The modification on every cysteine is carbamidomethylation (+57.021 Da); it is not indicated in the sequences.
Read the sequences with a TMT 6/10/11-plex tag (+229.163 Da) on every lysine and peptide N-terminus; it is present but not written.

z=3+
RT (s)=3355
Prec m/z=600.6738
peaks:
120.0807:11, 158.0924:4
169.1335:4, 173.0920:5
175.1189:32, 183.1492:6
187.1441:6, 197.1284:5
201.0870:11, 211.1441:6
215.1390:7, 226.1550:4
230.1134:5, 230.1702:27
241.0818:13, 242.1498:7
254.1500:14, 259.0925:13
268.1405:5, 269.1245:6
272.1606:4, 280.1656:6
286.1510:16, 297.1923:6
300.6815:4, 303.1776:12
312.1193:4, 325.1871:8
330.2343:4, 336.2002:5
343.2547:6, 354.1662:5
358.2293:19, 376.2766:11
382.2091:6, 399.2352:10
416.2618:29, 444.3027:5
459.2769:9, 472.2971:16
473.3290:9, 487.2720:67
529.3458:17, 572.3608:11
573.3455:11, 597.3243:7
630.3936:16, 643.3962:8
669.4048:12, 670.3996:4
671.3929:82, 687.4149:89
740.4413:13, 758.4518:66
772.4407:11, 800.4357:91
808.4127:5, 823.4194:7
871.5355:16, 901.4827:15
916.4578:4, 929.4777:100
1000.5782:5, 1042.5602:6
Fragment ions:
- 929.4777: b(6)
- 800.4357: b(5)
- 687.4149: y(6)
- 671.3929: b(4)
- 487.2720: b(2)
- 758.4518: y(7)
- 175.1189: y(1)
- 416.2618: y(3)
- 230.1702: whole tag
- 358.2293: b(1)
- 529.3458: y(4)
- 630.3936: y(5)
- 286.1510: y(2)-NH3
- 871.5355: y(8)
- 901.4827: a(6)
- 254.1500: int(GTI-H2O)
- 241.0818: int(EE-H2O)
- 259.0925: int(EE)
- 740.4413: y(7)-H2O
- 303.1776: y(2)
- 669.4048: y(6)-H2O
- 772.4407: a(5)
- 572.3608: a(3)
- 201.0870: int(AE)
- 399.2352: y(3)-NH3
- 459.2769: a(2)
- 643.3962: a(4)
- 242.1498: int(LQ)
- 215.1390: int(TI)
- 1042.5602: b(7)
- 187.1441: int(TI-CO)
- 173.0920: int(AE-CO)
- 1000.5782: y(9)
- 197.1284: int(TI-H2O)
- 230.1134: int(AGT)
- 330.2343: a(1)
- 272.1606: int(GTI)
- 158.0924: y(1)-NH3
Peptide: QELAEELAGTILQR
P(correct): 0.99
Modifications: only the fixed ones
Error: +0.2 ppm
Backbone bonds with an ion: 12 of 13
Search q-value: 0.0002

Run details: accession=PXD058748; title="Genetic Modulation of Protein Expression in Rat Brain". The sample under study is from Rattus norvegicus. Sample conditions: material: whole brain. The protein sample was treated with trypsin for digestion. The spectra come from Orbitrap Fusion, and fragmentation was by HCD.